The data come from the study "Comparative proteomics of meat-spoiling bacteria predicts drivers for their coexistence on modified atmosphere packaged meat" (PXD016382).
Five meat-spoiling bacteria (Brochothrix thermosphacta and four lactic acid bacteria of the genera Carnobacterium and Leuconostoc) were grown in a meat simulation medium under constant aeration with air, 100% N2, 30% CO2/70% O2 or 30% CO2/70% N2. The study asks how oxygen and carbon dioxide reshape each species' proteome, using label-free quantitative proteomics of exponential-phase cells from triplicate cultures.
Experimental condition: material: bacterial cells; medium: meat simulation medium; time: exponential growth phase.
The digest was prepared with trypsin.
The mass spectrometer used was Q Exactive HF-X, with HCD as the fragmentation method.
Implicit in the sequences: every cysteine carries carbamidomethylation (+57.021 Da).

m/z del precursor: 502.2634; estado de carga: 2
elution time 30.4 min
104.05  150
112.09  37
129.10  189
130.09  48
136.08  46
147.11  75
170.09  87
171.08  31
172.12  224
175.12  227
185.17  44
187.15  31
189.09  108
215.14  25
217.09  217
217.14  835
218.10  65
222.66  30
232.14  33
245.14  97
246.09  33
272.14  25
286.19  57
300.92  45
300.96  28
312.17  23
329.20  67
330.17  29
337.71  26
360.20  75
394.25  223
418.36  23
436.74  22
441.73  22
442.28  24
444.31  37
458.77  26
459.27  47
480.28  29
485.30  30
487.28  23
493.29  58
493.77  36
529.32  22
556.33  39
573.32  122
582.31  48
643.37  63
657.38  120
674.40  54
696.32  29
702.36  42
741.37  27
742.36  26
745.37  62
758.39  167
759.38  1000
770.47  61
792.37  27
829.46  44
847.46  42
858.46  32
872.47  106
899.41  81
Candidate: MIGENVQGR (very likely, 90%)
Precursor error: +20.5 ppm; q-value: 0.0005; Protein: MurR/RpiR family transcriptional regulator (RAK27_02160, A0AAW9K2C0); Protein's organism: Carnobacterium maltaromaticum; Measured neutral mass: 1002.512 Da
Annotated peaks: y7 (759.38), a2 (217.14), y1 (175.12), imm(M) (104.05), y5 (573.32), y8 (872.47), b2 (245.14), y3 (360.20), y4 (459.27), y6 (702.36), imm(R-NH3) (112.09), y2 (232.14), y7-H2O (741.37), y7-NH3 (742.36), y8++ (436.74)
Probably mixed in: NMDNSIGPR/2 at m/z 502.24, with b2 (246.09), y3 (329.20), y4 (442.28), y5 (529.32), y6 (643.37), y7 (758.39)